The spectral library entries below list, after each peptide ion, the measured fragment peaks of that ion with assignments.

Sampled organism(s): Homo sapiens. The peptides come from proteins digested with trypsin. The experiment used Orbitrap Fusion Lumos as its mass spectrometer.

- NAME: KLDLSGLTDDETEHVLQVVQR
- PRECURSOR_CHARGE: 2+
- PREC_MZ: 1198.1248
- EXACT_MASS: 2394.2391
peak_mz, RA, Annotation
159.923, 1208, 
175.118, 4055, y1
213.525, 1256, 
267.109, 1505, internal EH
276.736, 1382, 
303.178, 2323, y2
357.213, 3402, b3
402.245, 5194, y3
442.299, 1902, 
501.315, 3364, y4
557.337, 2029, b5
629.374, 6329, y5
699.437, 2095, a7
709.423, 1843, b7-H2O
727.433, 5968, b7
742.457, 8774, y6
828.479, 2102, b8
841.527, 4876, y7
943.505, 3969, b9
978.578, 7649, y8
1020.028, 4105, y18²⁺
1058.538, 4506, b10
1069.027, 1830, y19-NH3²⁺
1077.530, 2148, y19²⁺
1083.685, 2509, 
1107.619, 3642, y9
1134.075, 2842, y20²⁺
1181.110, 2083, 
1189.115, 6077, prec-H2O²⁺
1189.622, 9999, prec-NH3²⁺
1208.675, 4990, y10
1209.661, 2464, 
1337.703, 5617, y11
1417.680, 2659, b13
1452.731, 5940, y12
1567.768, 5992, y13
1568.749, 2725, 
1653.770, 3077, b15
1654.786, 4321, b15 isotope
1668.813, 9002, y14
1766.877, 3248, b16
1781.923, 3255, y15
1838.917, 6044, y16
1925.943, 3915, y17
$$$$
Estimated confidence: 0.99